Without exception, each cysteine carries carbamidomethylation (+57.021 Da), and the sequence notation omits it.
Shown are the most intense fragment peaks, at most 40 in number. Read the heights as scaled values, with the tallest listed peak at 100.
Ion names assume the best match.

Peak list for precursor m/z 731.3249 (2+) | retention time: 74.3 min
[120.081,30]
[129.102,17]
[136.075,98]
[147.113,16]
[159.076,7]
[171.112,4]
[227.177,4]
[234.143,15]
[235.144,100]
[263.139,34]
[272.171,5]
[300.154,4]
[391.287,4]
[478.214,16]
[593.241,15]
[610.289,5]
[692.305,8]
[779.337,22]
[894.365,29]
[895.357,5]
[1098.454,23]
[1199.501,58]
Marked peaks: 147.113 y1, 234.143 y2, 478.214 y4, 593.241 y5, 692.305 y6, 779.337 y7, 894.365 y8, 1098.454 y10, 1199.501 y11, 263.139 b2, 129.102 y1-H2O, 235.144 a2, 159.076 internal TG, 120.081 immonium F, 136.075 immonium Y
Matches:
#1 YVTGFDSVDDESK	99%
Elemental formula: C63H92N14O26; Error: +3.1 ppm; Matched intensity: 94%; Cleavages seen: 9 of 12; From protein: AMP deaminase 3 (Ampd3, O08739); Residues: 518-530; Taxon: Mus musculus; Neutral mass: 1460.635 Da; Residues the ladder does not order: Y1-V2, G4-F5, D10-E11

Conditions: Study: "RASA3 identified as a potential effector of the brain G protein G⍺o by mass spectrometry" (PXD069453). Organism(s): Mus musculus. Conditions of this sample: material: whole brain lysate immunoprecipitate; treatment: control IgG IP; extract: gel plug in-gel tryptic digest. Proteolysis: trypsin. The instrument in this experiment was Q Exactive Plus.